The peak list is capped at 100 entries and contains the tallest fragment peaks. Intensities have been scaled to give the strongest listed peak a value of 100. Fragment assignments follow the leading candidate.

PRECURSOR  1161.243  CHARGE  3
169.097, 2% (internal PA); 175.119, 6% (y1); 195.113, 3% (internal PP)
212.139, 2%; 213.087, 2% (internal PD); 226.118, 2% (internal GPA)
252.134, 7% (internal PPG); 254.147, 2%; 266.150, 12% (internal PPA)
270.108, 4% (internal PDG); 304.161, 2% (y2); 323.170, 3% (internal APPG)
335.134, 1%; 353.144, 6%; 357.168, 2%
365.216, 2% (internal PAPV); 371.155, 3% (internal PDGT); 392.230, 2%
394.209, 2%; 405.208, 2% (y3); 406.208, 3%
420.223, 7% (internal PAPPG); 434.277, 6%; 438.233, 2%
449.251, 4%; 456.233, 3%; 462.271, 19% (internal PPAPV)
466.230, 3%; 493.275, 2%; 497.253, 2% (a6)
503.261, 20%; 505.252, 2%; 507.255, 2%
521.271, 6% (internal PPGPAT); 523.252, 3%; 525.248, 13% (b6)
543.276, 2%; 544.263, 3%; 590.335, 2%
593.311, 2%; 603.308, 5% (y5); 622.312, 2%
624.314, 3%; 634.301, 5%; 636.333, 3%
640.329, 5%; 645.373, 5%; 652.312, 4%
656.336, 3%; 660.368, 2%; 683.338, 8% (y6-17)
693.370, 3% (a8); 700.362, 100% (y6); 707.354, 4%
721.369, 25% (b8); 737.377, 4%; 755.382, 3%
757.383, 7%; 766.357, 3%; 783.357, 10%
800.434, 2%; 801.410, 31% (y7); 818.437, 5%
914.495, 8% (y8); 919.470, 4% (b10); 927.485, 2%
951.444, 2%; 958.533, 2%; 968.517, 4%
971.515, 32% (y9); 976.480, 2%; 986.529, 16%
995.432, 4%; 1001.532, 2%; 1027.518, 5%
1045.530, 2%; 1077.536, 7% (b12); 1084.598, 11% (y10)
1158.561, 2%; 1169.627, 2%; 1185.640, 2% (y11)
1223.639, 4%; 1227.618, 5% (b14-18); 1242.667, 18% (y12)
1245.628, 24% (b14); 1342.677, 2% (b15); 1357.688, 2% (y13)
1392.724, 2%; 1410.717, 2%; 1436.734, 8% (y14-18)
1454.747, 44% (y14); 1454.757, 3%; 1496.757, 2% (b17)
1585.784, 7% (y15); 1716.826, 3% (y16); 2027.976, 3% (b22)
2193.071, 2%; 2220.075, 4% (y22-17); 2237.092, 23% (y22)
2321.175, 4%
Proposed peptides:
  GAMPPAPVPTGTPAPPGPATMMPDGTLGLTPPTTER: secure
PTMs: none
Calculated mass: 3480.7091 Da
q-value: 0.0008
Protein: Non-POU domain-containing octamer-binding protein (Nono, A0A8C2L8F1)
Location: 400-435
Organism: Cricetulus griseus
Neutral mass: 3480.707 Da
Stretches of unproven order: G1-A6, P7-V8, P9-T10, G11-T12, P13-A14, P16-G17, P18-T20, P32-T33

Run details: Organism(s): Cricetulus griseus. The study asks why mutant Chinese hamster ovary cells (CHO-MG) take up less polyamine and resist the polyamine synthesis inhibitor MGBG. Label-free membrane proteomics compared four biological replicates each of wild-type CHO and CHO-MG cells, alongside genome sequencing and knockdown or complementation of ATP13A3. Experimental condition: strain: CHO cells; material: cells; extract: membrane fraction. enzyme=trypsin. Note that the instrument was Q Exactive HF. The peak lists were processed by MaxQuant, which moves fragments of known charge to their 1+ m/z.